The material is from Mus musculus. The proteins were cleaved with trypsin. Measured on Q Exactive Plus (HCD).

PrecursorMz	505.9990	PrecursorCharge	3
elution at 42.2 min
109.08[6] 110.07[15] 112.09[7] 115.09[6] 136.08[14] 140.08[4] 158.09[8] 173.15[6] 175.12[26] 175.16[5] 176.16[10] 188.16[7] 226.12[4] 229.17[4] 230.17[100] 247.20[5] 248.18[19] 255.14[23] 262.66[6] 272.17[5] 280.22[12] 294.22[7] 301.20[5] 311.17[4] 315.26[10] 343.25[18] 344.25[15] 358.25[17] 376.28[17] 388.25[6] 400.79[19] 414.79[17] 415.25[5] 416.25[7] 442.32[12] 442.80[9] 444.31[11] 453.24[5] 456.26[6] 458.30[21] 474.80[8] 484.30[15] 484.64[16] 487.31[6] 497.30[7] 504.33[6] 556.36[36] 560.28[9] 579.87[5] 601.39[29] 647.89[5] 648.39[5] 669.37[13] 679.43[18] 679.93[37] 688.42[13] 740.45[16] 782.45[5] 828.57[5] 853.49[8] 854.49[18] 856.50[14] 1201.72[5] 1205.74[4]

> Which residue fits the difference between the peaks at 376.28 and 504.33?
Delta = 128.05; match: glutamine (Q) (residue mass 128.06).

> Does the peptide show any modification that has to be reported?
Yes, as follows: a TMT 6/10/11-plex tag on the N-terminus, a TMT 6/10/11-plex tag on K1 and a TMT 6/10/11-plex tag on K7.

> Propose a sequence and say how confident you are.
[TMT6plex]-K[TMT6plex]QLSPQK[TMT6plex]
Est. probability: 99%

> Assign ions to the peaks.
230.17 = tag ion | 294.22 = b1^2+ | 301.20 = y3^2+ | 358.25 = b2^2+ | 376.28 = y1 | 414.79 = b3^2+ | 458.30 = b4^2+ | 487.31 = y2-NH3 | 504.33 = y2 | 601.39 = y3 | 688.42 = y4 | 828.57 = b3